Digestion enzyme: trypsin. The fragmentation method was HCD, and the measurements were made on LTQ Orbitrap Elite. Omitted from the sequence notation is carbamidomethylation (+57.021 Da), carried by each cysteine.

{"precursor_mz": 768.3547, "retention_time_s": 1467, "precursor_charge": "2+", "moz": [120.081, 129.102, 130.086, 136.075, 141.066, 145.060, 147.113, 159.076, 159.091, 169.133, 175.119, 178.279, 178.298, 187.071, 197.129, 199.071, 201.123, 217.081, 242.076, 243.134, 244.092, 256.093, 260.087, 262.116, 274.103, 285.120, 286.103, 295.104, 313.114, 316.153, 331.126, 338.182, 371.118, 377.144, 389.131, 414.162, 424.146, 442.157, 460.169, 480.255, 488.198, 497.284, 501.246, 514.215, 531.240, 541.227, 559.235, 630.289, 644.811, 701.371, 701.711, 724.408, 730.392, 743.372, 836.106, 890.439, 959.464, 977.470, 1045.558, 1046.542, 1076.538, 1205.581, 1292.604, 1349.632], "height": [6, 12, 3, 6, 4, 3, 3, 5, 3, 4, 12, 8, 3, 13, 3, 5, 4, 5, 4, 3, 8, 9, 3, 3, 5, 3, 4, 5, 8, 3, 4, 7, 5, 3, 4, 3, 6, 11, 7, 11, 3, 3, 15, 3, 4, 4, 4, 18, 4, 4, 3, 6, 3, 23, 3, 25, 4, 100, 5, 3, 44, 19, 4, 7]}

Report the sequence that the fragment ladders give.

Precursor m/z 768.3547 at 2+ works out to 1534.695 Da neutral mass.

y series, C-terminal end first, starting from the mass of water plus a proton (19.018):
y1 175.119: +156.101 = R
y2 338.182: +163.063 = Y
y3 501.246: +163.064 = Y
y4 630.289: +129.043 = E
y5 743.372: +113.083 = L/I
y6 890.439: +147.067 = F
y7 977.470: +87.031 = S
y8 1076.538: +99.068 = V
y9 1205.581: +129.043 = E
y10 1292.604: +87.023 = S
y11 1349.632: +57.028 = G
The last y ion falls 186.07 short of MH+, which corresponds to a gap (could be W, or A + D, or E + G, in either order)

b ladder (N-terminus first), start = proton (1.007):
b(n) 187.071: +186.064 = a gap (could be W, or A + D, or E + G, in either order)
b(n) 244.092: +57.021 = G
b(n) 331.126: +87.034 = S
b(n) 460.169: +129.043 = E
b(n) 559.235: +99.066 = V

So far the sequence reads <186.064>GSEVSFLEYYR, with masses in place of the unread parts. Mass does not tell L from I, so L stands for either.

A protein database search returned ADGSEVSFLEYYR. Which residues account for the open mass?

Gap 186.064 -> AD (186.064)
Peptide mass: 1534.694 Da (calculated).

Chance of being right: 99%
Peaks accounted for: 120.081 imm F, 136.075 imm Y, 145.060 internal-GS, 159.076 a2+, 175.119 y1+, 187.071 b2+, 199.071 internal-SE-H2O, 217.081 internal-SE, 242.076 internal-DGS-H2O, 243.134 internal-LE, 244.092 b3+, 256.093 internal-GSE-H2O, 260.087 internal-DGS, 274.103 internal-GSE, 313.114 b4-H2O+, 331.126 b4+, 338.182 y2+, 389.131 internal-DGSE, 442.157 b5-H2O+, 460.169 b5+, 501.246 y3+, 531.240 a6+, 541.227 b6-H2O+, 559.235 b6+, 630.289 y4+, 743.372 y5+, 890.439 y6+, 959.464 y7-H2O+, 977.470 y7+, 1076.538 y8+, 1205.581 y9+, 1292.604 y10+, 1349.632 y11+